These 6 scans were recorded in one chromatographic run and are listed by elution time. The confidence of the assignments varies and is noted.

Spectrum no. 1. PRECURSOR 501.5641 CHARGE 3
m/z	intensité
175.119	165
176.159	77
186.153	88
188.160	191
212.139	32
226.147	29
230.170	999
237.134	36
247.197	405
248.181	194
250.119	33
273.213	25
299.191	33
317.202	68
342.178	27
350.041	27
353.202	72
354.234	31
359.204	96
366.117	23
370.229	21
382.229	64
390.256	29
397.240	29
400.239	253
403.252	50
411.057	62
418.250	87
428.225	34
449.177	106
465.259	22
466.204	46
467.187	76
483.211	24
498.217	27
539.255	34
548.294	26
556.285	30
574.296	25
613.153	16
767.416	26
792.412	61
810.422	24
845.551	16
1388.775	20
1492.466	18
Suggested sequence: unknown

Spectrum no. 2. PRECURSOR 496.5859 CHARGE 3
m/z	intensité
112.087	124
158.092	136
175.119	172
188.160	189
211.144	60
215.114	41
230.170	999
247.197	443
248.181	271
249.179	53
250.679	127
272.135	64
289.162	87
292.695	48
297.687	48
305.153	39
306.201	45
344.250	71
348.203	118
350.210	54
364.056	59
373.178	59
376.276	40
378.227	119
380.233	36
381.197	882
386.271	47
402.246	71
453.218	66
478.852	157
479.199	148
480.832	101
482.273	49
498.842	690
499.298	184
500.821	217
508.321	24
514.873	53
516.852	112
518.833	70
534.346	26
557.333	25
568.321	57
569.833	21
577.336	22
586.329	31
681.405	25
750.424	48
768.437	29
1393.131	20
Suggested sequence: (tmt)-RRS(ph)LS(ph)PLGGR - 0.90
Monoisotopic mass: 1486.7374 Da
Matched intensity: 31%
Protein: Cyclin-dependent kinase 13 (CDK13, Q14004)
Location: 313-322
Explained peaks: 112.087 immonium R-NH3 | 158.092 y1-NH3 | 175.119 y1 | 215.114 y2-NH3 | 230.170 intact tag | 272.135 y3-NH3 | 289.162 y3 | 306.201 b3-H3PO4++ | 386.271 b1 | 402.246 y4 | 482.273 y5-NH3 | 499.298 y5 | 568.321 y6-H3PO4 | 681.405 y7-H3PO4

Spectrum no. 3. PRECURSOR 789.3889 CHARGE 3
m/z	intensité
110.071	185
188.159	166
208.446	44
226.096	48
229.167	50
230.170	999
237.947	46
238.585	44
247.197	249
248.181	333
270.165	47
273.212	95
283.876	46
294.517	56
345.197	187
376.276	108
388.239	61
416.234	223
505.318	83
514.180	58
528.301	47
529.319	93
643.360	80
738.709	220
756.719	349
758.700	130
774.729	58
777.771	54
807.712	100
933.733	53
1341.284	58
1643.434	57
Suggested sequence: (tmt)-DAINQGM(ox)DEELERDEK(tmt) - 0.90
Monoisotopic mass: 2365.1473 Da
Matched intensity: 41%
Protein: Pyruvate dehydrogenase E1 component subunit beta, mitochondrial (PDHB, P11177)
Location: 37-52
Explained peaks: 230.170 intact tag | 345.197 b1 | 376.276 y1 | 388.239 a2 | 416.234 b2 | 505.318 y2 | 529.319 b3 | 643.360 b4

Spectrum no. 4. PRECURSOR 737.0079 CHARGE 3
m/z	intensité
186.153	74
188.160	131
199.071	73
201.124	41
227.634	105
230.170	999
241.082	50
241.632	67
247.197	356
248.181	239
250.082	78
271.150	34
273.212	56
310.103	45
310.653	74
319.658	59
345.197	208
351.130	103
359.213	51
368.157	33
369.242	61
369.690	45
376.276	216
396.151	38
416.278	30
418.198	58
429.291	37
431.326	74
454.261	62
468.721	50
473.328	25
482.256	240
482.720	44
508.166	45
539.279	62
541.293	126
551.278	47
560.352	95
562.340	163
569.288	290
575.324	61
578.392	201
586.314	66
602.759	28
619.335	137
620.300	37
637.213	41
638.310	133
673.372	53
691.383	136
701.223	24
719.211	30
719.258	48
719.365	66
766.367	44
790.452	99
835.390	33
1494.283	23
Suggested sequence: no confident match

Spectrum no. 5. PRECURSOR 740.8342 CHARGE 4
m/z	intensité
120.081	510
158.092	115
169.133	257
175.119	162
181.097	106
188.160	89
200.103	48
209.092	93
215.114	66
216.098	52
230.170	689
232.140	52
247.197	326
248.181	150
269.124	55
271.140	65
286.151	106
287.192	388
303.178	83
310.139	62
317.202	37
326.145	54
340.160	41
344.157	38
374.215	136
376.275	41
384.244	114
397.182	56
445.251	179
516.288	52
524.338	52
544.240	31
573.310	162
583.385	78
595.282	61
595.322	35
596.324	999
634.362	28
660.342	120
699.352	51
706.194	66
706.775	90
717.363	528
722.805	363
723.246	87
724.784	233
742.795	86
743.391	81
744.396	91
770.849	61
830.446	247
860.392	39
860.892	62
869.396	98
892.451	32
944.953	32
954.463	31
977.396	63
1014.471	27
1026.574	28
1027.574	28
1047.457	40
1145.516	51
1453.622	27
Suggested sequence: none found

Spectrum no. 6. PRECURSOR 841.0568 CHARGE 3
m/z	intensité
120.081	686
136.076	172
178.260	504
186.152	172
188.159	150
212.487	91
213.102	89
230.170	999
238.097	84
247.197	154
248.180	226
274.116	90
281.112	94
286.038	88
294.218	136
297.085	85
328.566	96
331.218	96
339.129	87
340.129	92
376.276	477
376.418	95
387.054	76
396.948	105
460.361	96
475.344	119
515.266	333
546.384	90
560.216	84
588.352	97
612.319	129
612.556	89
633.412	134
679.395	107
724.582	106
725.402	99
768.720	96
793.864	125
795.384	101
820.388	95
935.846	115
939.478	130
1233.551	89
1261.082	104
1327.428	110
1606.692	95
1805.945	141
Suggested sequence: no peptide assigned

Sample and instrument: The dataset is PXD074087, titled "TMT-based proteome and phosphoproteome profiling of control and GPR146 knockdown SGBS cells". This one is from Homo sapiens. Urea lysis, TCEP/chloroacetamide, Lys-C/trypsin digestion, HLB desalting; TiO2 phosphopeptide enrichment; TMT6plex labelling, pooling, high-pH RP fractionation; nLC1000 with 50 cm EasySpray C18, 70 min gradient, Orbitrap Fusion Lumos DDA positive mode, HCD. Recorded for this sample: strain: SGBS; material: preadipocyte cells; extract: TiO2-enriched phosphopeptides; multiplexed conditions: control and GPR146 knockdown, 3 replicates each. Enzyme used for proteolysis: trypsin. The fragmentation method was HCD, and the measurements were made on Orbitrap Fusion Lumos.